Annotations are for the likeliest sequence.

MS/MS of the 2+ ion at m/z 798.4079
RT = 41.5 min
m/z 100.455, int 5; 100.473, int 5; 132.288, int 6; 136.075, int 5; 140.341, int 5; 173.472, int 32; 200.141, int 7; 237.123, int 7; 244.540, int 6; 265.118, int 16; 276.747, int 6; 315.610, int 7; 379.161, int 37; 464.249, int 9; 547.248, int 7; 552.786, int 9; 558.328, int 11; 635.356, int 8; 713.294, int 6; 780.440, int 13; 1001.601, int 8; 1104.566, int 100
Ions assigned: y5 at 558.328 | y10 at 1104.566 | y10++ at 552.786 | b2 +TY at 265.118 | b3 +N at 379.161 | a2 at 237.123 | internal PSFNT at 547.248 | Imm-Y at 136.075
Proposed sequence: TYNIPSFNTPVSQK (90%)
Precursor error: +1.3 ppm
Share of listed intensity explained: 61%
Taxon: Schizosaccharomyces japonicus
Precursor neutral mass: 1594.801 Da
Order not shown by the fragments: T1-Y2, P5-T9, P10-K14

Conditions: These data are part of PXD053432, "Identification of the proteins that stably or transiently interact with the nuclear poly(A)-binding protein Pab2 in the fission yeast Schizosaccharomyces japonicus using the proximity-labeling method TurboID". Species: Schizosaccharomyces japonicus. Recorded for this sample: material: vegetative cells; genotype: Pab2-TurboID fusion; treatment: bait: Pab2-TurboID proximity labeling; extract: streptavidin enrichment of biotinylated proteins. Proteins were digested with trypsin. The instrument in this experiment was Orbitrap Fusion; ions were fragmented by HCD.